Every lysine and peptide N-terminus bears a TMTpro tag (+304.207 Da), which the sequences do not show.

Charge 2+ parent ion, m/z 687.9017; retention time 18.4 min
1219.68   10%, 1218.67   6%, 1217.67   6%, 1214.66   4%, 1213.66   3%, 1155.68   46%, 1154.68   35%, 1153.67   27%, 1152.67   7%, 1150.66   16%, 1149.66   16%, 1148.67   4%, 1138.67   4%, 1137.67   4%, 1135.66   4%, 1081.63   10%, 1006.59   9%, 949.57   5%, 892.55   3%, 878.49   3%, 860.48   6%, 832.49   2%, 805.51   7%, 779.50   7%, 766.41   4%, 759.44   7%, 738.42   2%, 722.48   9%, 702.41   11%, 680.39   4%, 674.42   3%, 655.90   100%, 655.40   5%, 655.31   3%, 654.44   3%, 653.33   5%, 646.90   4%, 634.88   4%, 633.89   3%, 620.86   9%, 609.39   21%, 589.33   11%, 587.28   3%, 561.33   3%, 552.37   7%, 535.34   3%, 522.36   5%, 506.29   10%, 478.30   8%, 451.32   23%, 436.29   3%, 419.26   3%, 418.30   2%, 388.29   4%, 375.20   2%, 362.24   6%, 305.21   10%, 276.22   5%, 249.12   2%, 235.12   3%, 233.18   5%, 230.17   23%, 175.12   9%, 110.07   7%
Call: GGSM(ox)LGTK
Probability: 99%
Calculated mass: 1373.7834 Da
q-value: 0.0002
Organism: Mus musculus
Order not shown by the fragments: none
Peak annotations: 451.32 [y1] | 552.37 [y2] | 609.39 [y3] | 722.48 [y4] | 362.24 [b1] | 419.26 [b2] | 506.29 [b3] | 653.33 [b4] | 766.41 [b5] | 535.34 [y2-NH3] | 805.51 [y5-CH4SO] | 892.55 [y6-CH4SO] | 949.57 [y7-CH4SO] | 589.33 [b4-CH4SO] | 702.41 [b5-CH4SO] | 759.44 [b6-CH4SO] | 860.48 [b7-CH4SO] | 478.30 [a3] | 738.42 [a5] | 655.90 [precursor-CH4SO++] | 305.21 [whole tag]

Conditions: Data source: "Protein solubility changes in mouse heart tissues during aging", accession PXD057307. This one is from Mus musculus. Conditions of this sample: material: heart tissue; fraction: 40. Enzymatic digestion was performed using trypsin. MS2 spectra: HCD, acquired on Q Exactive HF.